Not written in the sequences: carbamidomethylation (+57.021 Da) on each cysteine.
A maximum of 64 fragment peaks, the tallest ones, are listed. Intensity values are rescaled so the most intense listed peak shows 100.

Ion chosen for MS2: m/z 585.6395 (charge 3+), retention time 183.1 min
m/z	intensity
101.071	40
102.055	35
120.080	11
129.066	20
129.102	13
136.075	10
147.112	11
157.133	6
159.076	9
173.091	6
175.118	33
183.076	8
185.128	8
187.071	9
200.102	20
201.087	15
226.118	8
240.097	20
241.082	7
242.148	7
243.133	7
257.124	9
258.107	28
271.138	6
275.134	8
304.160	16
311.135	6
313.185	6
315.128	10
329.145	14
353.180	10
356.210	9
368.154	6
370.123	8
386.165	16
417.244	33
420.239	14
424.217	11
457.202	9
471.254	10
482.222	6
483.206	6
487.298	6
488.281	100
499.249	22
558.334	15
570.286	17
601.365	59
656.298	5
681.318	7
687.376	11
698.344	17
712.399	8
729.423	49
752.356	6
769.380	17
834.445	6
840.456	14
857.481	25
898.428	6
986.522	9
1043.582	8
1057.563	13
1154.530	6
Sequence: AGEQLAQAEQQLALER
Confidence: 99%
Mods: none
Molecular formula: C73H123N23O27
Theoretical neutral mass: 1753.8959 Da
Precursor mass error: +0.5 ppm
Share of listed intensity explained: 84%
From protein: Ciliary rootlet coiled-coil protein 2 (CROCC2, H7BZ55)
Protein positions: 668-683
Order taken from the database: A1-G2
Fragment assignments: 488.281 y4 | 601.365 y5 | 729.423 y6 | 101.071 a2 | 102.055 imm(E) | 417.244 y3 | 175.118 y1 | 258.107 b3 | 857.481 y7 | 499.249 b5 | 129.066 b2 | 240.097 b3-H2O | 200.102 internal AQ | 698.344 b7 | 570.286 b6 | 769.380 b8 | 304.160 y2 | 386.165 b4 | 201.087 internal AE | 329.145 internal QAE | 420.239 y7-H2O^2+ | 840.456 y7-NH3 | 1057.563 y9 | 315.128 internal GEQ | 471.254 y4-NH3 | 457.202 internal QAEQ | 257.124 internal QQ | 187.071 internal GE | 986.522 y8 | 159.076 internal GE-CO | 356.210 y6-H2O^2+ | 712.399 y6-NH3 | 185.128 internal LA | 183.076 internal AE-H2O | 242.148 internal QL | 243.133 internal LE | 681.318 b7-NH3 | 898.428 b9 | 311.135 internal QAE-H2O | 173.091 internal AE-CO | 752.356 b8-NH3 | 1154.530 b11 | 313.185 internal QLA | 482.222 b5-NH3 | 271.138 internal AQA | 157.133 internal LA-CO | 368.154 b4-H2O

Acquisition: Sampled organism(s): Homo sapiens. Conditions of this sample: material: primary fallopian tube epithelial cells. The sample was digested using trypsin. Precursors were fragmented using HCD.